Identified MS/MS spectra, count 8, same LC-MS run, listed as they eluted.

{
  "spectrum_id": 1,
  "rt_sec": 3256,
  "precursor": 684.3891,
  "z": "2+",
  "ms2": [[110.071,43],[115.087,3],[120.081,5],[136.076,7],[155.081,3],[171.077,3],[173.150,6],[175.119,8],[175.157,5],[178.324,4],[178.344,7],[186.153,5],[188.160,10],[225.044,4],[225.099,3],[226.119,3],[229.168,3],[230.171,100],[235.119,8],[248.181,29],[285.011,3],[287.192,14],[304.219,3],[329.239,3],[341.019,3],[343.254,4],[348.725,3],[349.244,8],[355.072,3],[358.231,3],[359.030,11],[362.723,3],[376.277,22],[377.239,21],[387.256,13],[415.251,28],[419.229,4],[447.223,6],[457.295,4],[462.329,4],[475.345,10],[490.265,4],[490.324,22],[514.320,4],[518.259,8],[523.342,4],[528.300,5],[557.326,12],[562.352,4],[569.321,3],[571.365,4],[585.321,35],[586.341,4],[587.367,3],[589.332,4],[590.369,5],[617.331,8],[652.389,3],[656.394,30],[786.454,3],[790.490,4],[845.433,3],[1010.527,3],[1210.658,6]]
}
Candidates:
1. (+229.16)-GC(+57.02)AVVEFK(+229.16), 90%
What each peak is:
| m/z | ion |
|---|---|
| 230.171 | intact tag |
| 376.277 | y1 |
| 287.192 | b1 |
| 617.331 | b4 |
| 518.259 | b3 |
| 447.223 | b2 |
| 120.081 | immonium F |
| 589.332 | a4 |
| 419.229 | a2 |
| 523.342 | y2 |
| 490.265 | a3 |
| 845.433 | b6 |
| 652.389 | y3 |

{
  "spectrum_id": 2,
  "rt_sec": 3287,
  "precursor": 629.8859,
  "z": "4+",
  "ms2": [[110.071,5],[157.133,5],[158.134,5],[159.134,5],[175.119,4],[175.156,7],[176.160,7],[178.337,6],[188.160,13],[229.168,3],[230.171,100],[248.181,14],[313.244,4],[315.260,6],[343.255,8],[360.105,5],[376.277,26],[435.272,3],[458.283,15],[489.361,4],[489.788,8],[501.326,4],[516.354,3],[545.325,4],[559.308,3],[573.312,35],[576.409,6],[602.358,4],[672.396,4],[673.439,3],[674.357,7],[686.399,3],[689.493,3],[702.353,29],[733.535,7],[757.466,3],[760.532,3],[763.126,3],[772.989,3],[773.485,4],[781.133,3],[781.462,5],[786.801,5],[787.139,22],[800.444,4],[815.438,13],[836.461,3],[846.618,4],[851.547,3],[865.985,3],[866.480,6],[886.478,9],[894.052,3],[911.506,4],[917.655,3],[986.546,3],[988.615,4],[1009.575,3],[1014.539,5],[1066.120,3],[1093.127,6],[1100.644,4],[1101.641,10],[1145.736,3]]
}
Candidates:
1. (+229.16)-LDDEIAQK(+229.16)NNALK(+229.16)K(+229.16), 99%
What each peak is:
| m/z | ion |
|---|---|
| 230.171 | intact tag |
| 573.312 | b3 |
| 702.353 | b4 |
| 376.277 | y1 |
| 458.283 | b2 |
| 815.438 | b5 |
| 886.478 | b6 |
| 343.255 | b1 |
| 733.535 | y2 |
| 674.357 | a4 |
| 315.260 | a1 |
| 1014.539 | b7 |
| 360.105 | int(DDE) |
| 800.444 | b10++ |
| 846.618 | y3 |
| 1145.736 | y6 |
| 851.547 | y9++ |
| 516.354 | y5++ |
| 917.655 | y4 |
| 686.399 | b8++ |

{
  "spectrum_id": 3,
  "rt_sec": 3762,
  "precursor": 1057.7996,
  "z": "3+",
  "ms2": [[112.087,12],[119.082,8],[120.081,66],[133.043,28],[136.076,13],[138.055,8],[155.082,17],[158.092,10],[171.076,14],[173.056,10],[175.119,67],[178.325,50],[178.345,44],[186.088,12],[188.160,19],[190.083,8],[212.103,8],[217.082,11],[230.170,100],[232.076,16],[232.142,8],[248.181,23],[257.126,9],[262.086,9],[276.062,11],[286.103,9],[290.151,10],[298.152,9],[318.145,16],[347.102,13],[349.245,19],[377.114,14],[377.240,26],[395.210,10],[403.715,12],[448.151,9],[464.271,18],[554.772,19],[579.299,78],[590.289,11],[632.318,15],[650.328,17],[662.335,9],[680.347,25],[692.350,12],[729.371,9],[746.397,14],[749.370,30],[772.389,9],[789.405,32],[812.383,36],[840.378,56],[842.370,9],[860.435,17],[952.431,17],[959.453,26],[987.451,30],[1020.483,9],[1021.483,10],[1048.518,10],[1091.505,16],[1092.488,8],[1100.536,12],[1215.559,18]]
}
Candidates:
1. (+229.16)-FSDTC(+57.02)FLDTDGQATC(+57.02)DAC(+57.02)APGYTGRR, 90%
What each peak is:
| m/z | ion |
|---|---|
| 230.170 | intact tag |
| 579.299 | b3 |
| 175.119 | y1 |
| 120.081 | immonium F |
| 840.378 | b5 |
| 812.383 | a5 |
| 789.405 | y7-NH3 |
| 987.451 | b6 |
| 133.043 | immonium C(cam) |
| 377.240 | b1 |
| 959.453 | a6 |
| 680.347 | b4 |
| 554.772 | y10++ |
| 349.245 | a1 |
| 464.271 | b2 |
| 1215.559 | b8 |
| 155.082 | int(PG) |
| 860.435 | y8-NH3 |
| 1091.505 | y10-NH3 |
| 232.076 | int(AC(+57.02)) |
| 318.145 | int(PGY) |
| 632.318 | int(PGYTGR) |
| 377.114 | int(DTC(+57.02)) |
| 136.076 | immonium Y |
| 347.102 | int(C(+57.02)DA) |
| 403.715 | y7++ |
| 186.088 | int(GQ) |
| 112.087 | immonium R-NH3 |
| 692.350 | y6-NH3 |
| 1100.536 | b7 |
| 217.082 | int(DT) |
| 395.210 | y7-NH3++ |
| 173.056 | int(DG) |
| 158.092 | y1-NH3 |
| 1021.483 | y9-NH3 iso1 |
| 262.086 | int(TC(+57.02)) |
| 448.151 | int(ATC(+57.02)D) |
| 257.126 | int(GQA) |
| 842.370 | y15++ |
| 662.335 | b4-H2O |
| 1020.483 | y9-NH3 |

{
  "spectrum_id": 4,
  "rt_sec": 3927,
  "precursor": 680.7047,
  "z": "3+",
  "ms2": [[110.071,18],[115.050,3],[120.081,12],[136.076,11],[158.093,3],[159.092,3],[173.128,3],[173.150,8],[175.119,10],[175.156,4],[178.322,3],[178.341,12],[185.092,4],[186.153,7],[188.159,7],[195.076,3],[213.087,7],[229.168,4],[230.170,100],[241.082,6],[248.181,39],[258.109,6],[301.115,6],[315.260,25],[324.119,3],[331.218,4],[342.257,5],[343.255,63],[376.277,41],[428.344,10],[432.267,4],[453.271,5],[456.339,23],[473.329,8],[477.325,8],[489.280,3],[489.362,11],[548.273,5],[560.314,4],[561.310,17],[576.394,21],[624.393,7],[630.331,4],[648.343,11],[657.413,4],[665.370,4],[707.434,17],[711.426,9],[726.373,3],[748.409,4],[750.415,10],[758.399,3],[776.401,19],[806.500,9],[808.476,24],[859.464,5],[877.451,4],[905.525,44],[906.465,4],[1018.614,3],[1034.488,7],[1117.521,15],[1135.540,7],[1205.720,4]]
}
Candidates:
1. (+229.16)-TTESQEETVVMSLK(+229.16), 99%
What each peak is:
| m/z | ion |
|---|---|
| 230.170 | intact tag |
| 376.277 | y1 |
| 576.394 | y3 |
| 776.401 | b5 |
| 707.434 | y4 |
| 561.310 | b3 |
| 1117.521 | b8-H2O |
| 648.343 | b4 |
| 489.362 | y2 |
| 806.500 | y5 |
| 1034.488 | b7 |
| 1135.540 | b8 |
| 432.267 | b2 |
| 748.409 | a5 |
| 630.331 | b4-H2O |
| 331.218 | b1 |

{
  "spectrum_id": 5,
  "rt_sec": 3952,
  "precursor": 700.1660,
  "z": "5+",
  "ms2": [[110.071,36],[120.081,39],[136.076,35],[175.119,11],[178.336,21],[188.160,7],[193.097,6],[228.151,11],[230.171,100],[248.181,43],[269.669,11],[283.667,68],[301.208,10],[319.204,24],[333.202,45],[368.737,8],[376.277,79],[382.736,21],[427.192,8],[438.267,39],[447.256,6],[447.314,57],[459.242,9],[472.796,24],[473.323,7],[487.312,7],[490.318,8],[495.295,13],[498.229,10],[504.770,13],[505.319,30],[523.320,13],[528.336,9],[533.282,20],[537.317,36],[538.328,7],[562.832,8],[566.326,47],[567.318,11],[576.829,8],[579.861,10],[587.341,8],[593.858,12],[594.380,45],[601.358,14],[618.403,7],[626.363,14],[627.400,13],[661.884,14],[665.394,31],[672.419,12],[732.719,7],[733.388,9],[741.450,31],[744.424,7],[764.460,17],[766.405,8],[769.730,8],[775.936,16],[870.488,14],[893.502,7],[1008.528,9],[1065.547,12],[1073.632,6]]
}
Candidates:
1. (+229.16)-EK(+229.16)LC(+57.02)YVALDFENEM(+15.99)ATAASSSSLEK(+229.16), 90%
What each peak is:
| m/z | ion |
|---|---|
| 230.171 | intact tag |
| 376.277 | y1 |
| 120.081 | immonium F |
| 136.076 | immonium Y |
| 505.319 | y2 |
| 775.936 | b9++ |
| 626.363 | b6++ |
| 661.884 | b7++ |
| 495.295 | b4++ |
| 576.829 | b5++ |
| 618.403 | y3 |
| 487.312 | y2-H2O |
Probable second peptide in the scan: (+229.16)-AHQVVEDGYEFFAK(+229.16) [z=3] - b2 438.267, y2 447.314, b3 566.326, y3 594.380, b4 665.394, y4 741.450, b5 764.460, y5 870.488, b6 893.502, b7 1008.528, b8 1065.547

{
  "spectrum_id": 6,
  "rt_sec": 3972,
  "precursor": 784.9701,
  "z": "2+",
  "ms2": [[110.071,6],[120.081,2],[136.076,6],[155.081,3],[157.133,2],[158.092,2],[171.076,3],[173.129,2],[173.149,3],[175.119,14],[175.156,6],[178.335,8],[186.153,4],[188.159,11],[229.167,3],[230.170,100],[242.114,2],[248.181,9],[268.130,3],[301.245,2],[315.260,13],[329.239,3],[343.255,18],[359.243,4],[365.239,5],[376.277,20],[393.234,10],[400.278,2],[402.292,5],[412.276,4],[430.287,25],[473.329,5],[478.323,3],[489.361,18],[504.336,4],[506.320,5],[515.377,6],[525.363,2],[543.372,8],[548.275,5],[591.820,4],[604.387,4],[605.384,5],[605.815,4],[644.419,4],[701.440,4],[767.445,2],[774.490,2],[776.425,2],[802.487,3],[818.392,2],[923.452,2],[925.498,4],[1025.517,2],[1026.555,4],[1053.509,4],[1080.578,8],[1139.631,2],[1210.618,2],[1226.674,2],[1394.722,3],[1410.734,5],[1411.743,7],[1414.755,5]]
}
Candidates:
1. (+229.16)-LSITGTYDLK(+229.16), 99%
What each peak is:
| m/z | ion |
|---|---|
| 230.170 | intact tag |
| 430.287 | b2 |
| 376.277 | y1 |
| 343.255 | b1 |
| 489.361 | y2 |
| 315.260 | a1 |
| 1080.578 | b8 |
| 543.372 | b3 |
| 515.377 | a3 |
| 136.076 | immonium Y |
| 402.292 | a2 |
| 412.276 | b2-H2O |
| 604.387 | y3 |
| 644.419 | b4 |
| 701.440 | b5 |
| 802.487 | b6 |
| 774.490 | a6 |
| 1226.674 | y9 |
| 767.445 | y4 |
| 525.363 | b3-H2O |

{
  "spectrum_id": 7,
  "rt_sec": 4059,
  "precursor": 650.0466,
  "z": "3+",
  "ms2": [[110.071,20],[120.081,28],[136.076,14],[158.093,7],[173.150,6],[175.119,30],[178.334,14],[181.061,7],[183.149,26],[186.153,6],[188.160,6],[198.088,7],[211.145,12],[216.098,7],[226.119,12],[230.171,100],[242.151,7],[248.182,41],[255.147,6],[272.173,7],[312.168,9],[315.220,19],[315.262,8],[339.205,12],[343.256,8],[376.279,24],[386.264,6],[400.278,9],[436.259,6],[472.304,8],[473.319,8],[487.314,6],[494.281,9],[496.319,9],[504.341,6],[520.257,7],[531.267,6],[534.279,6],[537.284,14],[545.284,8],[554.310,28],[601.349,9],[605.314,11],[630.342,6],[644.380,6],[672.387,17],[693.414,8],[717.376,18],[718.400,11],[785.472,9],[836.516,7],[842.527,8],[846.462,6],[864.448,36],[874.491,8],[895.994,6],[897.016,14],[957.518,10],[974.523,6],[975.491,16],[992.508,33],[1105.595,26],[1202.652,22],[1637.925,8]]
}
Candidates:
1. (+229.16)-IEEALGDK(+229.16)AIFAGR, 99%
What each peak is:
| m/z | ion |
|---|---|
| 230.171 | intact tag |
| 175.119 | y1 |
| 120.081 | immonium F |
| 672.387 | b4 |
| 957.518 | b7 |
| 601.349 | b3 |
| 496.319 | y7++ |
| 785.472 | b5 |
| 343.256 | b1 |
| 472.304 | b2 |
| 693.414 | b9++ |
| 315.262 | a1 |
| 158.093 | y1-NH3 |
| 644.380 | precursor-NH3+++ |

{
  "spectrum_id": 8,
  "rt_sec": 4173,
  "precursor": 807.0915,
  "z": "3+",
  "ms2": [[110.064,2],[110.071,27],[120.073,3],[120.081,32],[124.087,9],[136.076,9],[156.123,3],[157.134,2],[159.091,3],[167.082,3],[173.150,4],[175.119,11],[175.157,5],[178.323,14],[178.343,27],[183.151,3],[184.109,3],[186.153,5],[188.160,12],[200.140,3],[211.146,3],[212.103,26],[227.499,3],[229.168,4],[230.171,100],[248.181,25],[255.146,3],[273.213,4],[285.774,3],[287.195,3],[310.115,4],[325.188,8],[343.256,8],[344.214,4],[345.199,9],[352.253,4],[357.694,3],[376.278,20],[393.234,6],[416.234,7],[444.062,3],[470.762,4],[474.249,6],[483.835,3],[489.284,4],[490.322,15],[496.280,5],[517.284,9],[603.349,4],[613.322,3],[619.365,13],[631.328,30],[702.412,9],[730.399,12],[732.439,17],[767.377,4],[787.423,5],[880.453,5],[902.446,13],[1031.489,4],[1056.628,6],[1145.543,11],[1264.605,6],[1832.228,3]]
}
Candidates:
1. (+229.16)-DATNVGDEGGFAPNILENK(+229.16), 99%
What each peak is:
| m/z | ion |
|---|---|
| 230.171 | intact tag |
| 120.081 | immonium F |
| 631.328 | b4 |
| 376.278 | y1 |
| 490.322 | y2 |
| 902.446 | b7 |
| 619.365 | y3 |
| 730.399 | b5 |
| 1145.543 | b10 |
| 345.199 | b1 |
| 517.284 | b3 |
| 325.188 | int(PNI) |
| 416.234 | b2 |
| 1056.628 | y7 |
| 787.423 | b6 |
| 1031.489 | b8 |
| 613.322 | b4-H2O |

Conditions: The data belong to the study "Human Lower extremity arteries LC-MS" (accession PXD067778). Source organism: Homo sapiens. The study screens proteins in lower extremity arteries from patients with type 2 diabetes and from non-diabetic controls to find therapeutic targets for diabetic vascular complications. Three diabetic and three control artery samples, obtained at amputation, were labelled with a 6-plex TMT and measured together in repeated injections. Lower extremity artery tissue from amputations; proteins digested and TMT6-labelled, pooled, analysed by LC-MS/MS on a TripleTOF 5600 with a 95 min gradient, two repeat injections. Sample conditions: material: lower extremity artery. The proteins underwent trypsin digestion. The mass spectrometer used was TripleTOF 5600, with HCD as the fragmentation method.